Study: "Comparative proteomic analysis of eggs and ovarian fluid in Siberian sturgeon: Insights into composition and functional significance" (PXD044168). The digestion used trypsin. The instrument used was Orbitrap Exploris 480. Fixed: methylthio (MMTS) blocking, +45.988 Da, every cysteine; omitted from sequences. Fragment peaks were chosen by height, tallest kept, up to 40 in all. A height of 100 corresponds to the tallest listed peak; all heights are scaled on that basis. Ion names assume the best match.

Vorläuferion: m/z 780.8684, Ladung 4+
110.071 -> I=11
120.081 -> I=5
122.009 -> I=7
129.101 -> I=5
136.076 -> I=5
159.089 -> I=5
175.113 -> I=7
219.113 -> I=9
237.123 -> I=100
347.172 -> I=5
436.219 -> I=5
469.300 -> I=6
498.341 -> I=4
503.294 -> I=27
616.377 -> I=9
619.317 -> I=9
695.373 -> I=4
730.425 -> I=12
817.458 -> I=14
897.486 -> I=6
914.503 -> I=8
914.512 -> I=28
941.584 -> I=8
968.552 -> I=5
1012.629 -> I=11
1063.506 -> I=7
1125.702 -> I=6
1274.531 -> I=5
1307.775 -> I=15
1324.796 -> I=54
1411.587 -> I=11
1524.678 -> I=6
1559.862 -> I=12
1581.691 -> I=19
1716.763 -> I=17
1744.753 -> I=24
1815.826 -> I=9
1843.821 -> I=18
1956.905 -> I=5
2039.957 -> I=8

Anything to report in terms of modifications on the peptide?
No.

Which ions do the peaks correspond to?
110.071 (H immonium) | 120.081 (F immonium) | 136.076 (Y immonium) | 159.089 (W immonium) | 503.294 (y5) | 616.377 (y6) | 730.425 (y7) | 817.458 (y8) | 897.486 (y9-17) | 914.503 (y9) | 1063.506 (y10) | 1274.531 (b10) | 1411.587 (b11) | 1524.678 (b12) | 1581.691 (b13) | 1716.763 (a14) | 1744.753 (b14) | 1815.826 (a15) | 1843.821 (b15) | 1956.905 (b16) | 2039.957 (b17-18)

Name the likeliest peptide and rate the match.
{"DKGHEFMWNEHLGYVLTCPSNLGTGLR": "very high"}

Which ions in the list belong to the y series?
y5, y6, y7, y8, y9 and y10.

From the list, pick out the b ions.
b10, b11, b12, b13, b14, b15 and b16.

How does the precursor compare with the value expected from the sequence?
With a calculated m/z of 780.8677, the error comes to +0.9 ppm.

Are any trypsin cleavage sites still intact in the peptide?
1, namely after K2.